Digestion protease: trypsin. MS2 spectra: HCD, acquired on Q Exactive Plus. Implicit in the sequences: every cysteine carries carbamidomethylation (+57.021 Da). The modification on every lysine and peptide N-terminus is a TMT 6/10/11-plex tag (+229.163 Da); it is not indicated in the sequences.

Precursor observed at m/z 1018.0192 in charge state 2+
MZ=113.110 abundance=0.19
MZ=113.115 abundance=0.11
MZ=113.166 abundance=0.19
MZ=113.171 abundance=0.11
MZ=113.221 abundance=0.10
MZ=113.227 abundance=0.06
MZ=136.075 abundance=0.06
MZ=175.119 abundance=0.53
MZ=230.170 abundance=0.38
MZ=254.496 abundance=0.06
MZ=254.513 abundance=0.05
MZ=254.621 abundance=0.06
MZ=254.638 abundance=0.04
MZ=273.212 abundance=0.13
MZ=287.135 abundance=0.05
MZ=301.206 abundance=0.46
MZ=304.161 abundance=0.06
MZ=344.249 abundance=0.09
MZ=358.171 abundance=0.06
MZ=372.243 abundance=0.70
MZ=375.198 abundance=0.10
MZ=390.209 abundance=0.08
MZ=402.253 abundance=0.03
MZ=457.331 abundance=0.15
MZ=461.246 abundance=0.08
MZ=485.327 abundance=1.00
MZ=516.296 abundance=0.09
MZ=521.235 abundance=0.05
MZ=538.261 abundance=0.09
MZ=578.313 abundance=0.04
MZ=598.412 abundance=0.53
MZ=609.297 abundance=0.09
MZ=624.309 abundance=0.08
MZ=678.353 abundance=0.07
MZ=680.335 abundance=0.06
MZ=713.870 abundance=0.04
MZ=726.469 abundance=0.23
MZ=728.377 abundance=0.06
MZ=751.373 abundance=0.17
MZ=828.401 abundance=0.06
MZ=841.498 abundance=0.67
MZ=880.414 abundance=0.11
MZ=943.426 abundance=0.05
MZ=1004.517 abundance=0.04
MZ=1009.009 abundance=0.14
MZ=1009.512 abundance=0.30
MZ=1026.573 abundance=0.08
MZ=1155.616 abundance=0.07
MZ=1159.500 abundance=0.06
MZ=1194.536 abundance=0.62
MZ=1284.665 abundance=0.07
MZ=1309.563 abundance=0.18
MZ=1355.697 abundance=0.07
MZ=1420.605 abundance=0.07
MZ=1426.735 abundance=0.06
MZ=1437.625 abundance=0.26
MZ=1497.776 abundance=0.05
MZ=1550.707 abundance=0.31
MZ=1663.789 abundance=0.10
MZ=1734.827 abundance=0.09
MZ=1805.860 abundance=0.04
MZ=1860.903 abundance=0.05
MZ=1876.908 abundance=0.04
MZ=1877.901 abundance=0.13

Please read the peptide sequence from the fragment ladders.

The uncharged mass of the precursor at m/z 1018.0192 (2+) is 2034.024 Da.

y series, reading in from the C-terminus, initial value water plus a proton (19.018):
y1 175.119: +156.101 = R
y2 304.161: +129.042 = E
y3 375.198: +71.037 = A
y4 538.261: +163.063 = Y
y5 609.297: +71.036 = A
y6 680.335: +71.038 = A
y7 751.373: +71.038 = A
y8 880.414: +129.041 = E
y ion 1194.536: +314.122 = a gap that may be Q + W (this step gives no order)
y ion 1309.563: +115.027 = a mass that would fit D
y ion 1437.625: +128.062 = Q
y ion 1550.707: +113.082 = L/I
y ion 1663.789: +113.082 = L/I
y ion 1734.827: +71.038 = A
Step from the final y ion to the whole peptide (MH+): 300.20 = A with the terminal +229.16

b-ion series, N-terminus onward, starting at 1.007 (a proton):
b1 301.206: +300.199 = A with the terminal +229.16
b2 372.243: +71.037 = A
b3 485.327: +113.084 = L/I
b4 598.412: +113.085 = L/I
b5 726.469: +128.057 = Q
b6 841.498: +115.029 = a mass that would fit D
b8 1026.573: +185.075 = a gap that may be A + N, or G + Q (this step gives no order)
b9 1155.616: +129.043 = E
b10 1284.665: +129.049 = E
b11 1355.697: +71.032 = A
b12 1426.735: +71.038 = A
b13 1497.776: +71.041 = A
b ion 1860.903: +363.127 = a gap, left open
Last b -> MH+ - H2O (whole peptide): 156.12 = R

These steps get as far as AALLQ(115.029 Da)(185.075 Da)EEAAAYAER, leaving the gaps open. Read L as L or I.

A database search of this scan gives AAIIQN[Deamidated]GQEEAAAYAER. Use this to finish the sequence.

115.029 Da is N[Deamidated], whose residues add up to 115.027.
185.075 Da is GQ, whose residues add up to 185.080.
Total: 2034.022 Da calculated, 2034.024 Da from the precursor.

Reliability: near certain
Annotated peaks:
b3: 485.327
b2: 372.243
b6: 841.498
y11: 1194.536
y1: 175.119
b4: 598.412
b1: 301.206
tag ion: 230.170
y14: 1550.707
p-NH3²⁺: 1009.512
y13: 1437.625
b5: 726.469
y12: 1309.563
y7: 751.373
a3: 457.331
p-H2O²⁺: 1009.009
a1: 273.212
y8: 880.414
y15: 1663.789
y3: 375.198
y4: 538.261
y16: 1734.827
y5: 609.297
a2: 344.249
b8: 1026.573
b9: 1155.616
b10: 1284.665
y13-NH3: 1420.605
b11: 1355.697
y6: 680.335
imm(Y): 136.075
b12: 1426.735
y2: 304.161
y3-NH3: 358.171
b16: 1860.903
y4-NH3: 521.235
b13: 1497.776
y2-NH3: 287.135